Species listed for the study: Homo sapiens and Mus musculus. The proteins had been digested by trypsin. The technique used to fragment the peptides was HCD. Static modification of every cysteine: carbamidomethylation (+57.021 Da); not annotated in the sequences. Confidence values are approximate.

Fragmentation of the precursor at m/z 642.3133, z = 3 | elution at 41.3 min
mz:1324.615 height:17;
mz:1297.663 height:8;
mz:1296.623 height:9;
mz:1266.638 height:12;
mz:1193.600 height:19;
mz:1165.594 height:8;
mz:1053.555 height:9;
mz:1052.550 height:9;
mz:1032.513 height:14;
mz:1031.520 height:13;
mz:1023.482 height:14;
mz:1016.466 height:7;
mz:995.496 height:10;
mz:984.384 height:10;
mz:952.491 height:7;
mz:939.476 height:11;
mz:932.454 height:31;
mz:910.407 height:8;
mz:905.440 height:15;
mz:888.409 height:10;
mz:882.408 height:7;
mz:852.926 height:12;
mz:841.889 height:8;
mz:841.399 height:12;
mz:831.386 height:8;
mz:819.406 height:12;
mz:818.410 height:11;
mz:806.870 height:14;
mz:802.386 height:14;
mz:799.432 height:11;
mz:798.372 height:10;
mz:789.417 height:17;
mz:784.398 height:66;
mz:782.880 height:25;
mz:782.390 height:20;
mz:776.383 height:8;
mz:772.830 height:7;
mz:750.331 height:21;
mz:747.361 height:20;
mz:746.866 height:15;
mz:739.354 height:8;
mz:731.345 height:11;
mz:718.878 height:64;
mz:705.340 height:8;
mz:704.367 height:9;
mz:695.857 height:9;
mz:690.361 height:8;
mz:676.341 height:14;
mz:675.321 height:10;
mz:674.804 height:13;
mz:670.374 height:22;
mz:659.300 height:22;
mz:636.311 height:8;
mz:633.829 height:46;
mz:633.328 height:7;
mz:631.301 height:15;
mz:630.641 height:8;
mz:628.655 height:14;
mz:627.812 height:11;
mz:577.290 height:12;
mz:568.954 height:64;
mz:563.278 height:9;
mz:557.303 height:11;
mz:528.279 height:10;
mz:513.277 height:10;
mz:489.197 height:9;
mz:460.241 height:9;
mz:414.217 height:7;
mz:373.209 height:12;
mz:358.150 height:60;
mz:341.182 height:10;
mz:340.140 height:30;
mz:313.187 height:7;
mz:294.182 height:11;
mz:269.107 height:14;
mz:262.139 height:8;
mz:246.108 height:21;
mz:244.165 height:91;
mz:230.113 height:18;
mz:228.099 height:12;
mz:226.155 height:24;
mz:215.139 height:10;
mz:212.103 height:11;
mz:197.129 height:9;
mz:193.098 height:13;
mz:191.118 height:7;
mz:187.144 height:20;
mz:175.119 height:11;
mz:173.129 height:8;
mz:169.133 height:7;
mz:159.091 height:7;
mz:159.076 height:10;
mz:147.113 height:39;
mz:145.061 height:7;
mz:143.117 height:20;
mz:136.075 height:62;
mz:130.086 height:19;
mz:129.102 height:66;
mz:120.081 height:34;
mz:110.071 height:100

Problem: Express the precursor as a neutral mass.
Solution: Mass (neutral) 1923.918 Da, computed as (m/z − 1.00728) × 3.

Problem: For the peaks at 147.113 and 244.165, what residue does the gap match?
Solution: A residue mass of 97.053, that of proline (P), matches the observed gap of 97.052.

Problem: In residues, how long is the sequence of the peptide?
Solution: Length: 17 residues.

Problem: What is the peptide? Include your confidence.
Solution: GYHMGLPNPRPGMCLPK
How sure: high, 99%

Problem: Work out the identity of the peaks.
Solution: imm H = 110.071 | y2 = 244.165 | y1-H2O = 129.102 | y14(2+) = 784.398 | y15(3+) = 568.954 | y13(2+) = 718.878 | imm Y = 136.075 | b3 = 358.150 | y11(2+) = 633.829 | y1 = 147.113 | b3-H2O = 340.140 | y2-H2O = 226.155 | b6 = 659.300 | y1-NH3 = 130.086 | y5-NH3 = 631.301 | y7 = 802.386 | int. HM = 269.107 | a2 = 193.098 | b15(2+) = 841.399 | y15(2+) = 852.926 | y11 = 1266.638 | int. PN = 212.103 | y9(2+) = 528.279 | b4 = 489.197 | y6 = 705.340 | parent-H2O(3+) = 636.311 | y12(2+) = 690.361